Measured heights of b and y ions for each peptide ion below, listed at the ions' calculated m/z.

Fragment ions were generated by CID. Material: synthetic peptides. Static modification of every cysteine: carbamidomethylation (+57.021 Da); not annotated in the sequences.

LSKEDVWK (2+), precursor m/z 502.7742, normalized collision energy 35
(891.457, 246) y7
(858.436, 339) b7
(804.425, 469) y6
(676.330, 686) y5
(672.356, 170) b6
(573.288, 434) b5
(547.287, 186) y4
(458.261, 115) b4
(446.232, 999) y7(2+)
(432.261, 490) y3
(429.721, 32) b7(2+)
(402.716, 894) y6(2+)
(338.669, 7) y5(2+)
(333.192, 186) y2
(329.218, 39) b3
(287.148, 13) b5(2+)
(274.147, 1) y4(2+)
(201.123, 95) b2
(147.113, 52) y1

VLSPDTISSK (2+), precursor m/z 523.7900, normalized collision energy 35
(947.504, 22) y9
(900.467, 5) b9
(834.420, 999) y8
(813.435, 2) b8
(747.388, 359) y7
(726.403, 10) b7
(650.336, 16) y6
(613.319, 5) b6
(535.309, 14) y5
(512.271, 7) b5
(474.256, 18) y9(2+)
(434.261, 7) y4
(417.714, 335) y8(2+)
(397.245, 1) b4
(374.198, 34) y7(2+)
(321.177, 25) y3
(300.192, 166) b3
(268.158, 1) y5(2+)
(234.145, 4) y2
(213.160, 295) b2
(147.113, 1) y1

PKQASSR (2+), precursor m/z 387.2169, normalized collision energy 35
(676.374, 66) y6
(599.315, 7) b6
(548.279, 999) y5
(512.283, 7) b5
(425.251, 25) b4
(420.220, 305) y4
(354.214, 137) b3
(349.183, 64) y3
(338.690, 248) y6(2+)
(274.643, 12) y5(2+)
(262.151, 17) y2
(226.155, 377) b2
(213.129, 5) b4(2+)
(210.614, 5) y4(2+)
(175.119, 26) y1